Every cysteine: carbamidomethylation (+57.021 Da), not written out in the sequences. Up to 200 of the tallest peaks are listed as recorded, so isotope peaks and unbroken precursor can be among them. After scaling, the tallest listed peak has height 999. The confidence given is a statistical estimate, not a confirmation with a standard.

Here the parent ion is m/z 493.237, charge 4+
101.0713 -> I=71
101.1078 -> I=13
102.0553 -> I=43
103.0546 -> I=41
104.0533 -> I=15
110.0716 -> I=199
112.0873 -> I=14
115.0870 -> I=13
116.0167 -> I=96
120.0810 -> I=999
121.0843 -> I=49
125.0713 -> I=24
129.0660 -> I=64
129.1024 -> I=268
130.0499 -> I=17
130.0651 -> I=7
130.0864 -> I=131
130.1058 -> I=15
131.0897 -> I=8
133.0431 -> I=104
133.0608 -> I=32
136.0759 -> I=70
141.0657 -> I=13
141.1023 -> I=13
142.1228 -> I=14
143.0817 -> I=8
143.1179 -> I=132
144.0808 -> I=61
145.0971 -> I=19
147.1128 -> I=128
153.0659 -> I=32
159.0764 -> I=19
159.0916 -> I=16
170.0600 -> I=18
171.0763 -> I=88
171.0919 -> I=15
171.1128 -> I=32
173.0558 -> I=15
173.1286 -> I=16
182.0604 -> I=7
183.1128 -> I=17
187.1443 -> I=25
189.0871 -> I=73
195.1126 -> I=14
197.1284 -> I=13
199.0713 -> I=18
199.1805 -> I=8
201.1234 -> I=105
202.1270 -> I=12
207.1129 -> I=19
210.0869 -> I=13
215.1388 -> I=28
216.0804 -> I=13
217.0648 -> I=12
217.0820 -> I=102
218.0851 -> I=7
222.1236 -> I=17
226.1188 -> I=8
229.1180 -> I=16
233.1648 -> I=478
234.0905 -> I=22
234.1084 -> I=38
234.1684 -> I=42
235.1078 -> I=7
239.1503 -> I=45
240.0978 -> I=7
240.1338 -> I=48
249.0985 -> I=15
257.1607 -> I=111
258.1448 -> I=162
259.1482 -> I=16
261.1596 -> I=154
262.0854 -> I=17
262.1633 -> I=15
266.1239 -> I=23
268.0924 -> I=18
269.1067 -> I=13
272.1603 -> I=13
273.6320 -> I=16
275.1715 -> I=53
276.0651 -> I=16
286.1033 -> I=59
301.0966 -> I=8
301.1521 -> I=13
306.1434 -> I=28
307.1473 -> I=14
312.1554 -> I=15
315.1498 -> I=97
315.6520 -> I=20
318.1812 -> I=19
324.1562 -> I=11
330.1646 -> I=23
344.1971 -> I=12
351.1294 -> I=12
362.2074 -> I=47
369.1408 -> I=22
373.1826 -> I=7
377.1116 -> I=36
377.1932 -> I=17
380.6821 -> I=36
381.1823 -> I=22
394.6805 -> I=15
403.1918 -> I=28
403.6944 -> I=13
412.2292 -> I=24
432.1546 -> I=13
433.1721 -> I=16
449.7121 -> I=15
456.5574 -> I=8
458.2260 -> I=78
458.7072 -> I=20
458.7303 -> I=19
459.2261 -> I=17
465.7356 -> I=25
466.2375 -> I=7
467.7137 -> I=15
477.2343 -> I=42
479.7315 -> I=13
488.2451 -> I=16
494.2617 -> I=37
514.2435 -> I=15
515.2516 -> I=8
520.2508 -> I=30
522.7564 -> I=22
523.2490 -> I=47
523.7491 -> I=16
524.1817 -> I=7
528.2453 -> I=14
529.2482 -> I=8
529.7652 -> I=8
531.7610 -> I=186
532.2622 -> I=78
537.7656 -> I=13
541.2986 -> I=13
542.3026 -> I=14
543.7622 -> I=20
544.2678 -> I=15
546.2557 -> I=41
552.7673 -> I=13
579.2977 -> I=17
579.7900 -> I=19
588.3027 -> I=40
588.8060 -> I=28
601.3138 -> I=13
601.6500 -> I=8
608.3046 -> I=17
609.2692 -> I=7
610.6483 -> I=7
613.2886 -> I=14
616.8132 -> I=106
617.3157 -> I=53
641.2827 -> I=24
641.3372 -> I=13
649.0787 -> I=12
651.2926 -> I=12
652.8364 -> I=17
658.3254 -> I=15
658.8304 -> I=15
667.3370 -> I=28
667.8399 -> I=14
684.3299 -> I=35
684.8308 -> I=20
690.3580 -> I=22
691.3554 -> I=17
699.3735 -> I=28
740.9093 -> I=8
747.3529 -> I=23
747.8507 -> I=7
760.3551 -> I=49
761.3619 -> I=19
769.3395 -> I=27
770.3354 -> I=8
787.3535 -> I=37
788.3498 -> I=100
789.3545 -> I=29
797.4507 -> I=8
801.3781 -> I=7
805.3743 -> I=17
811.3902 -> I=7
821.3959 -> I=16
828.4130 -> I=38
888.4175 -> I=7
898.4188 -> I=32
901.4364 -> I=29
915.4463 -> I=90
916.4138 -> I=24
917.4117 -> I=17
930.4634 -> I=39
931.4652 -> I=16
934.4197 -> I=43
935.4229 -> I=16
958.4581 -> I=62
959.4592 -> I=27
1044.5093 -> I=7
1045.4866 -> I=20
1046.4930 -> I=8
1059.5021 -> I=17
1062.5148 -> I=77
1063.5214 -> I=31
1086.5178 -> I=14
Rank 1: FITDCTGLFSERMHQK, 99%
Elemental formula: C85H132N24O26S2
Calculated mass: 1968.9186 Da
Bond coverage: 13 of 15
Organism: Mus musculus
Precursor neutral mass: 1968.919 Da
Identified fragments: 101.0713: imm Q; 101.1078: imm K; 102.0553: imm E; 104.0533: imm M; 110.0716: imm H; 112.0873: imm R-NH3; 120.0810: imm F; 121.0843: imm F 13C; 129.1024: y1-H2O; 130.0864: y1-NH3; 131.0897: y1-NH3 13C; 133.0431: imm C(cam); 141.0657: int. TG-H2O; 143.1179: int. GL-CO; 147.1128: y1; 159.0764: int. TG; 171.1128: int. GL; 187.1443: int. IT-CO; 189.0871: int. TD-CO; 197.1284: int. IT-H2O; 199.0713: int. TD-H2O; 207.1129: int. FS-CO; 215.1388: int. IT; 217.0820: int. TD; 218.0851: int. TD 13C; 233.1648: a2; 234.0905: int. CT-CO; 234.1684: a2 13C; 235.1078: int. FS; 257.1607: y2-H2O; 258.1448: y2-NH3; 259.1482: y2-NH3 13C; 261.1596: b2; 262.0854: int. CT; 262.1633: b2 13C; 266.1239: int. HQ; 269.1067: int. MH; 272.1603: int. TGL; 275.1715: y2; 276.0651: int. DC; 312.1554: int. ITD-H2O; 318.1812: int. GLF; 330.1646: int. ITD; 344.1971: b3-H2O; 362.2074: b3; 373.1826: int. SER; 377.1116: int. TDC; 412.2292: y3; 449.7121: y7-NH3^2; 458.2260: y7^2; 458.7303: y7^2 13C; 477.2343: b4; 520.2508: int. FSER; 522.7564: y8-H2O^2; 523.2490: y8-NH3^2; 523.7491: y8-NH3^2 13C; 531.7610: y8^2; 532.2622: y8^2 13C; 579.2977: y9-H2O^2; 579.7900: y9-NH3^2; 588.3027: y9^2; 588.8060: y9^2 13C; 608.3046: y10-NH3^2; 616.8132: y10^2; 617.3157: y10^2 13C; 667.3370: y11^2; 667.8399: y11^2 13C; 699.3735: y5; 747.3529: y12^2; 747.8507: y12^2 13C; 811.3902: y6-NH3; 828.4130: y6; 898.4188: y7-NH3; 915.4463: y7; 1044.5093: y8-H2O; 1045.4866: y8-NH3; 1046.4930: y8-NH3 13C; 1062.5148: y8; 1063.5214: y8 13C

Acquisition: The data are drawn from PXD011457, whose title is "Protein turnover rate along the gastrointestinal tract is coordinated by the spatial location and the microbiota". Species of origin: Mus musculus. The sample: fraction: SAX fraction pH 3. Protease: trypsin. Ion dissociation was performed by HCD.